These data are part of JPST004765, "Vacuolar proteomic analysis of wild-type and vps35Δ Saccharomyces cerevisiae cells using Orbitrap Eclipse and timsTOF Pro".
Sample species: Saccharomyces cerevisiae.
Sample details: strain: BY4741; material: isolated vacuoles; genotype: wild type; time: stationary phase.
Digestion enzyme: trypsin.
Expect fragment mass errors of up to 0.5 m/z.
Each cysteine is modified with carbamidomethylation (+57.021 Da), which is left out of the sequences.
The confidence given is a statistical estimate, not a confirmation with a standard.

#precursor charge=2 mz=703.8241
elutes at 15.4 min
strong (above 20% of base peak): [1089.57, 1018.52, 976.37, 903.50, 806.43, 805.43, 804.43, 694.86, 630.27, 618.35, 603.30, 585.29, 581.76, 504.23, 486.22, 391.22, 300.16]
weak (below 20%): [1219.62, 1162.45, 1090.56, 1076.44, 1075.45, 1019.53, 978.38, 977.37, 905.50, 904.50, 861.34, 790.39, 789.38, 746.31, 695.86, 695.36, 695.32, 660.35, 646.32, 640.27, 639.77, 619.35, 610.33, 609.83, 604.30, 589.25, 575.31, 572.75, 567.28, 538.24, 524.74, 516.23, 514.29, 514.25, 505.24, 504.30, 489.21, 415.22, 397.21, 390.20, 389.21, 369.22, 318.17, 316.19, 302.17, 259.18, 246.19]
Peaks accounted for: y3 +DEK 391.22, y5 +NI 618.35, y6 +W 804.43, y7 +V 903.50, y8 +D 1018.52, y9 +A 1089.57, y10 2+ +E 609.83, y11 2+ +T 660.35, b3 +STE 318.17, b4 +A 389.21, b6 +DV 603.30, b7 +W 789.38, y2-NH3 259.18, b3-H2O 300.16, b5-H2O 486.22, b6-H2O 585.29, a6 575.31, b5 or y4 504.23, parent-H2O 2+ 694.86, b4 iso1 390.20, b6 iso1 604.30, y5 iso1 619.35, y6 iso1 805.43, y7 iso1 904.50, y8 iso1 1019.53, y9 iso1 1090.56
Putative IDs:
1. STEADVWNIDEK, near certain
Elemental formula: C60H91N15O24
Theoretical neutral mass: 1405.6361 Da
Precursor error: -1.8 ppm
Bond coverage: 8 of 11
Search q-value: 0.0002
Neutral mass: 1405.634 Da
Specificity: one end was not made by the enzyme